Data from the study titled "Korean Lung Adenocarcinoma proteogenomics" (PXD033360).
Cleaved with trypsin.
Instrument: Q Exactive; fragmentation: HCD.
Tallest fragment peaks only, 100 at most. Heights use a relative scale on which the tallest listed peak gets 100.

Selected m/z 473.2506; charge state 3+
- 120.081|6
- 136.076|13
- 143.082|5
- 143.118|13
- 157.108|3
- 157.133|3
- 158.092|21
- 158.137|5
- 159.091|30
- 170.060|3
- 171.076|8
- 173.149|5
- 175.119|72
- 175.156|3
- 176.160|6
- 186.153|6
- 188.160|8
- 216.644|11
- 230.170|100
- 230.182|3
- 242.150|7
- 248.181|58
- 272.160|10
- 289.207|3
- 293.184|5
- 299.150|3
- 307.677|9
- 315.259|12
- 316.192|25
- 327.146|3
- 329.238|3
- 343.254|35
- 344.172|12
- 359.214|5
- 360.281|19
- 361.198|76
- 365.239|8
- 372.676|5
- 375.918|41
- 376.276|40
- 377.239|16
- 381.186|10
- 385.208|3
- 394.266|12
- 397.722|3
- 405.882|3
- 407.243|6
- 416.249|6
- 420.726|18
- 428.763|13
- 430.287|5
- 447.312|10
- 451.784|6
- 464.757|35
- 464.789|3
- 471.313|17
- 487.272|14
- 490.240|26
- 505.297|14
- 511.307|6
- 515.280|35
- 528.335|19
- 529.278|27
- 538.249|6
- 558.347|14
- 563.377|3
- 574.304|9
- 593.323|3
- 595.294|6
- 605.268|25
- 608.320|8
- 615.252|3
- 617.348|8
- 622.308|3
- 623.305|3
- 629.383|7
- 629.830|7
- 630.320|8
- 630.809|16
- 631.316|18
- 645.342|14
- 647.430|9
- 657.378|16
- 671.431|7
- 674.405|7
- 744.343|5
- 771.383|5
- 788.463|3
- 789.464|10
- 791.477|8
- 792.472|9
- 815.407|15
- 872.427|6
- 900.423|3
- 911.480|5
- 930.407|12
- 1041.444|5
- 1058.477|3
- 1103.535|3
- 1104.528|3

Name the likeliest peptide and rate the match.
[TMT6plex]-LQGERDEWR, probability 0.99

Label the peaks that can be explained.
{"y1-H2O": 157.108, "y1-NH3": 158.092, "imm. W": 159.091, "y1": 175.119, "whole tag": 230.170, "a1": 315.259, "b1": 343.254, "y2-NH3": 344.172, "y2": 361.198, "y5-NH3++": 372.676, "y5++": 381.186, "b5++": 407.243, "b6++": 464.757, "b2": 471.313, "y3": 490.240, "b3-NH3": 511.307, "b3": 528.335, "b7++": 529.278, "y8++": 538.249, "y4": 605.268, "a4": 629.383, "b4": 657.378, "y5-NH3": 744.343, "b6-NH3": 911.480, "y7-NH3": 930.407}

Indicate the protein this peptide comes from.
Envoplakin (EVPL, Q92817), residues 1294 to 1302.

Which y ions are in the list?
y1, y2, y3, y4, y5 and y8.